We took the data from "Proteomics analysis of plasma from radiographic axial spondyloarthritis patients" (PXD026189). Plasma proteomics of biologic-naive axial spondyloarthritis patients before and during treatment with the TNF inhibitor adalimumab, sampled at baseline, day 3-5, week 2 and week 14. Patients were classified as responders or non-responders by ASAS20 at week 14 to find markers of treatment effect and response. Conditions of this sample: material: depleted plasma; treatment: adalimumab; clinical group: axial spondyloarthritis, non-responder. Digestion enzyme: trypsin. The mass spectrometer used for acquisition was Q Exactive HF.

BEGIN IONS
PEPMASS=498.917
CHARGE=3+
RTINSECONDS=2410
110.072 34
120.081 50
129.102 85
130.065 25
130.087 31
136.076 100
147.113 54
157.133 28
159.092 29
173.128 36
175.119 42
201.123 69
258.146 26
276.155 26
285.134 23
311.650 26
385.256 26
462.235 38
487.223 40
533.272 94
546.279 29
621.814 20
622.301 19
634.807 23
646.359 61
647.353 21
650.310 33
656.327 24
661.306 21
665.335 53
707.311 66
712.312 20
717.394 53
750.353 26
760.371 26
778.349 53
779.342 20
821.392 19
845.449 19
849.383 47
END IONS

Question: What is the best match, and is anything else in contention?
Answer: GGRSEYGAALAWEK, 0.99

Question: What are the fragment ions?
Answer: 129.102 = y1-H2O, 130.087 = y1-NH3, 136.076 = imm(Y), 147.113 = y1, 159.092 = imm(W), 258.146 = y2-H2O, 276.155 = y2, 462.235 = y3, 487.223 = b5, 533.272 = y4, 646.359 = y5, 707.311 = b7, 717.394 = y6, 750.353 = a8, 778.349 = b8, 821.392 = a9, 845.449 = y8, 849.383 = b9